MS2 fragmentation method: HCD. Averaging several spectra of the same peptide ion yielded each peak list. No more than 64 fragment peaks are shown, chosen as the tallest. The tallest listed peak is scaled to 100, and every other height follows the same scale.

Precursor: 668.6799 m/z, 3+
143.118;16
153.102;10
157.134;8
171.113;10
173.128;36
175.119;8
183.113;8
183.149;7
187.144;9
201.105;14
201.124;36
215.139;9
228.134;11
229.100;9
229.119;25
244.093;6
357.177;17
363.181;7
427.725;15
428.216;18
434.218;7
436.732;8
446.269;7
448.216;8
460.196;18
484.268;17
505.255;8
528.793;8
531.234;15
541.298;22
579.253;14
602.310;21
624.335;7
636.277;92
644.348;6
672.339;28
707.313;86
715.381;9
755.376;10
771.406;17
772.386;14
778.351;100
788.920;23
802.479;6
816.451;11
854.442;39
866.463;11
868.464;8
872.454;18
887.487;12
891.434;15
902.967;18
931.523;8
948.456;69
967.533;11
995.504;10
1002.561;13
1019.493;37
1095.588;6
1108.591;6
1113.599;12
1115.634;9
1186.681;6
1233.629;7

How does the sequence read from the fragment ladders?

For the precursor at m/z 668.6799 in charge state 3+, the neutral mass is 2003.018 Da.

From the C-terminus, the y series, with water plus one proton (19.018) as its origin:
y? 448.216: +429.198 = an unassigned stretch
y? 579.253: +131.037 = M
y? 636.277: +57.024 = G
y? 707.313: +71.036 = A
y? 778.351: +71.038 = A
y? 891.434: +113.083 = L/I
y? 948.456: +57.022 = G
y? 1019.493: +71.037 = A
y? 1233.629: +214.136 = a gap consistent with L/I + T
From the last y ion to the whole peptide (MH+): 770.40 = an unassigned stretch

The b series is read from the N-terminus and starts from a proton (1.007):
b2 229.119: +228.112 = a gap consistent with D + L/I, or E + V, or M + P
b3 357.177: +128.058 = Q
b4 428.216: +71.039 = A
b5 541.298: +113.082 = L/I
b6 672.339: +131.041 = M
b7 771.406: +99.067 = V
b8 872.454: +101.048 = T
b? 1113.599: +241.145 = a gap consistent with L/I + Q

The complement of y 1019.493 lies 113.09 from b 872.454: L/I

Putting the steps together: [228.112 Da]QALMVTLAGLAAGM[429.198 Da]. This is not a full sequence. Mass does not tell L from I, so L stands for either.

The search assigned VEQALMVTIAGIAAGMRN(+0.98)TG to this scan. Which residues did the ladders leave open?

228.112: VE, 228.111 by calculation
429.198: RN(+0.98)TG, 429.197 by calculation
The peptide's calculated mass is 2003.018 Da.

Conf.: 99%
Interpreted peaks: 778.351 -> y8, 636.277 -> y6, 707.313 -> y7, 948.456 -> y10, 854.442 -> b8-H2O, 1019.493 -> y11, 201.124 -> a2, 672.339 -> b6, 229.119 -> b2, 788.920 -> y16++, 541.298 -> b5, 460.196 -> internal-GMRN(+0.98), 428.216 -> b4, 872.454 -> b8, 771.406 -> b7, 357.177 -> b3, 143.118 -> internal-GI-CO, 891.434 -> y9, 579.253 -> y5, 1113.599 -> b11, 967.533 -> b9-H2O, 171.113 -> internal-GI, 215.139 -> internal-TI, 187.144 -> internal-TI-CO, 448.216 -> y4, 1233.629 -> y13, 1095.588 -> b11-H2O, 644.348 -> a6